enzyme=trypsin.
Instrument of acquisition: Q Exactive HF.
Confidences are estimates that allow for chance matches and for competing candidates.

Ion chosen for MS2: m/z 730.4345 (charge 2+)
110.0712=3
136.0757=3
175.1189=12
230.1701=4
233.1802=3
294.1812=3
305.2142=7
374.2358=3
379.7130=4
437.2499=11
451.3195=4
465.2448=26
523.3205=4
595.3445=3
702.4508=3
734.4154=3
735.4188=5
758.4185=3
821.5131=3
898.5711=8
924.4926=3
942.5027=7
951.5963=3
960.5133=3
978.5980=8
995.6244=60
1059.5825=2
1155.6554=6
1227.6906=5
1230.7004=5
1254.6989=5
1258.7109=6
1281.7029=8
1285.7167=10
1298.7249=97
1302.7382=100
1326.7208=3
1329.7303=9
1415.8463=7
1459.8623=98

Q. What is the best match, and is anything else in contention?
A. [TMTpro]-C[Carbamidomethyl]PPVTTVLIR, probability 0.99

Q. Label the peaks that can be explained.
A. [(175.12, "y1"), (294.18, "internal PPV"), (305.21, "cleaved tag"), (437.25, "a1"), (465.24, "b1"), (595.34, "internal PPVTTV"), (702.45, "y6"), (758.42, "b4"), (898.57, "y8"), (942.50, "b6-H2O"), (960.51, "b6"), (978.60, "y9-NH3"), (995.62, "y9"), (1059.58, "b7"), (1459.86, "prec")]

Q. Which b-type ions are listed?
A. b1, b4, b6 and b7.

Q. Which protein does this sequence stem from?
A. Amyloid-beta A4 precursor protein-binding family A member 1 (Apba1, O35430), residues 744 to 753.